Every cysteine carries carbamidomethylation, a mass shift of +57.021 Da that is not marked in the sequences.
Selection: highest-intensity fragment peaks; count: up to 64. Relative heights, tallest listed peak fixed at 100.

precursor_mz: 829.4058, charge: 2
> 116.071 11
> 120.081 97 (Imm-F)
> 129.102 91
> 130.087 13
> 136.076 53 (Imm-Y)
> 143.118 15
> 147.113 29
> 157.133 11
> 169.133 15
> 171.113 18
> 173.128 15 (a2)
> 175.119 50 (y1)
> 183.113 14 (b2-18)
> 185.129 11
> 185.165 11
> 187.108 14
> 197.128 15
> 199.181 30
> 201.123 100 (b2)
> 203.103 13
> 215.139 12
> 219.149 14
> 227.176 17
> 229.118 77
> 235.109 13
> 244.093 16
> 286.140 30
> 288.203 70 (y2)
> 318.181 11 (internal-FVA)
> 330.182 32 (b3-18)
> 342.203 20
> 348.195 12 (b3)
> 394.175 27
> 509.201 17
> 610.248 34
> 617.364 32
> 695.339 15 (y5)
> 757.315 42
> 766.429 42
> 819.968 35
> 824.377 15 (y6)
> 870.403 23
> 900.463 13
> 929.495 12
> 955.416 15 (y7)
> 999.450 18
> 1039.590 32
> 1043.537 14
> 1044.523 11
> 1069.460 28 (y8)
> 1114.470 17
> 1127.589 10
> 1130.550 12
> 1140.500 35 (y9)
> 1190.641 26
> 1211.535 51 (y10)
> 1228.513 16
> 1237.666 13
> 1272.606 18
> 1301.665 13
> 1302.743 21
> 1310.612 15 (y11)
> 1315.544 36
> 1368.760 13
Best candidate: LSFVAANMEYEDIR (prob. 90%)
Molecular formula: C73H112N18O24S | Calculated monoisotopic mass: 1656.7818 Da | Error: +9.2 ppm | Share of listed intensity explained: 37% | Bonds covered: 10 of 13 | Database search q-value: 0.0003 | Neutral mass: 1656.797 Da | Stretches of unproven order: L1-S2, Y10-D12
Likely co-fragmented peptide: DLLSNDELFTDSCK (2+, m/z 828.87): y1 147.11, b2 229.12, b3 342.20, y3 394.18, y4 509.20, y5 610.25, y6 757.32, y7 870.40, y8 999.45, y9 1114.47, y10 1228.51, y11 1315.54

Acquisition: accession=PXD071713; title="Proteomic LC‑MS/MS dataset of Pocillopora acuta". Species sampled: Pocillopora acuta. Sample conditions: material: whole larvae (pool of 10); time: stage 4 settler. Protease used: trypsin. Fragmentation was carried out by HCD, with Q Exactive HF as the instrument.